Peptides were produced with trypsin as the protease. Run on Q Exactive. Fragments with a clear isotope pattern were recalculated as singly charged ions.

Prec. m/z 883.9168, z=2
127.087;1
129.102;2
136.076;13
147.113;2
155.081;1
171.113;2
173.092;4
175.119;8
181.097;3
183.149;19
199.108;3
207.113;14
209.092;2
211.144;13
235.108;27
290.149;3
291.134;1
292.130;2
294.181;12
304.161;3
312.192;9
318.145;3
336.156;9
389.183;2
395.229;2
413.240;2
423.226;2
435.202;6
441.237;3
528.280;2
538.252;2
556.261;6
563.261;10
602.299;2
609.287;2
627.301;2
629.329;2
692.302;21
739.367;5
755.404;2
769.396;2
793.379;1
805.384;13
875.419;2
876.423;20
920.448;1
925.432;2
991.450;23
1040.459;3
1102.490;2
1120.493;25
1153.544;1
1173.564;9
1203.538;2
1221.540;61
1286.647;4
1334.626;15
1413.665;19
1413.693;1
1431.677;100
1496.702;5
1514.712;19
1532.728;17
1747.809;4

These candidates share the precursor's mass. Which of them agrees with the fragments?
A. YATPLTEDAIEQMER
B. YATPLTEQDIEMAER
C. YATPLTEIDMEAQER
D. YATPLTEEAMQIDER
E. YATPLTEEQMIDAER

Final answer: A, YATPLTEDAIEQMER. Matched b and y ions stand at 15 for A, 10 for B, 10 for C, 10 for D and 10 for E.

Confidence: 99%
Peaks accounted for: 136.076 imm(Y) | 155.081 AT-18 internal | 171.113 TP-28 internal | 173.092 AT internal | 175.119 y1 | 181.097 TP-18 internal | 183.149 PL-28 internal | 199.108 TP internal | 207.113 a2 | 211.144 PL internal | 235.108 b2 | 294.181 TPL-18 internal | 304.161 y2 | 312.192 TPL internal | 318.145 b3-18 | 336.156 b3 | 413.240 TPLT internal | 435.202 y3 | 441.237 PLTE internal | 528.280 b5-18 | 556.261 PLTED internal | 563.261 y4 | 627.301 PLTEDA internal | 629.329 b6-18 | 692.302 y5 | 793.379 y14-18(2+) | 805.384 y6 | 876.423 y7 | 991.450 y8 | 1102.490 y9-18 | 1120.493 y9 | 1203.538 y10-18 | 1221.540 y10 | 1334.626 y11 | 1413.665 y12-18 | 1431.677 y12 | 1514.712 y13-18 | 1532.728 y13